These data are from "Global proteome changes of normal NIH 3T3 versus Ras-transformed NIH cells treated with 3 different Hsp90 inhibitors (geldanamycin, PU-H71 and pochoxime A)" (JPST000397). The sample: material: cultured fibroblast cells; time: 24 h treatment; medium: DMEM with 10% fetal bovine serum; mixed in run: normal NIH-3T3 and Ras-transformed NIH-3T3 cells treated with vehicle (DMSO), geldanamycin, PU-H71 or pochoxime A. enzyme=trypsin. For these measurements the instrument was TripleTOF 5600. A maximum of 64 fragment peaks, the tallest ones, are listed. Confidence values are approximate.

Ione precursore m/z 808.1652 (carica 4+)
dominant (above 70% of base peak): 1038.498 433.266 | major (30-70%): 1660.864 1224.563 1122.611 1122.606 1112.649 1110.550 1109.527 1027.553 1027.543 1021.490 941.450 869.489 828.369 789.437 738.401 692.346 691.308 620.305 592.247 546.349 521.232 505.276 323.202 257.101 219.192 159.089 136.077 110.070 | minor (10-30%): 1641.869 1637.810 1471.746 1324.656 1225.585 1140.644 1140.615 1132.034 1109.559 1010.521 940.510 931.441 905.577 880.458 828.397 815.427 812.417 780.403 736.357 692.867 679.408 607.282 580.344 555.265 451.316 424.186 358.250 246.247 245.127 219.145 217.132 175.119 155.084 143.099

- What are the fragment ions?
  y1 = 175.119, y4 = 592.247, y5 = 691.308, y6 = 828.369, y7 = 941.450, y8 = 1038.498, y9 = 1109.559, y9^2+ = 555.265, y10 = 1224.563, b1 = 433.266, b2 = 546.349, b5 = 869.489, b6 = 940.510, b7 = 1027.543, b8 = 1140.644, b10^2+ = 692.867, b12 = 1660.864, b13^2+ = 880.458, y8-NH3 = 1021.490, b7-NH3 = 1010.521, b7-H2O^2+ = 505.276, b8-H2O = 1122.611, int PF-CO = 217.132, int PF = 245.127, int PFFE = 521.232, int PFFEV = 620.305, H immonium = 110.070

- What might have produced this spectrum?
  (itraq8)-QIHEGASLPFFEVFVDAPLHVC(cam)EQR
Est. probability: 99%

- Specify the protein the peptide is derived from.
  Bifunctional 3'-phosphoadenosine 5'-phosphosulfate synthase 1 (Papss1, Q60967), residues 144 to 168.